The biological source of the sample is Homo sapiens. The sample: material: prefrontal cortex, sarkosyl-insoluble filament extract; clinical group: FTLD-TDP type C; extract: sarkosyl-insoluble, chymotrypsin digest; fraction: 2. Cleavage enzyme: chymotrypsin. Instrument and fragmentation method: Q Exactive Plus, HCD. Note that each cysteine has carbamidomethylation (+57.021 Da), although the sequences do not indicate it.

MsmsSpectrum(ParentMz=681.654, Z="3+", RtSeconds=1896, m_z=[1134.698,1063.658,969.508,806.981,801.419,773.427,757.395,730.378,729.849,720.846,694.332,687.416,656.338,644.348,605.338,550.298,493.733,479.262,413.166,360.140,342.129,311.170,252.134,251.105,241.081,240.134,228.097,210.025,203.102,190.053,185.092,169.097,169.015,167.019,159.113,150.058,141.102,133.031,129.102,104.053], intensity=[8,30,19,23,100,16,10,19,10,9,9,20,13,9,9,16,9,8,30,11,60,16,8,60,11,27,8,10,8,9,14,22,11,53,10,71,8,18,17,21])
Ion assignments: 150.058: y1, 251.105: y2, 730.378: b7, 801.419: b8, 969.508: b10, 169.097: b2-18, 694.332: b14-18(2+), 729.849: b15-18(2+), 159.113: a2, 773.427: a8, 185.092: internal TT-18, 203.102: internal TT, 240.134: internal APA, 104.053: immonium M
ID: SVGRQTTAPATM[Oxidation]STAASGTTM
Chance of being right: 90%
Modifications: oxidation on M12
Calculated monoisotopic mass: 2041.9409 Da
Intensity explained: 48%
Observed mass: 2041.940 Da
Order not fixed by the main ion series: S1-T7, P9-A10, T11-T19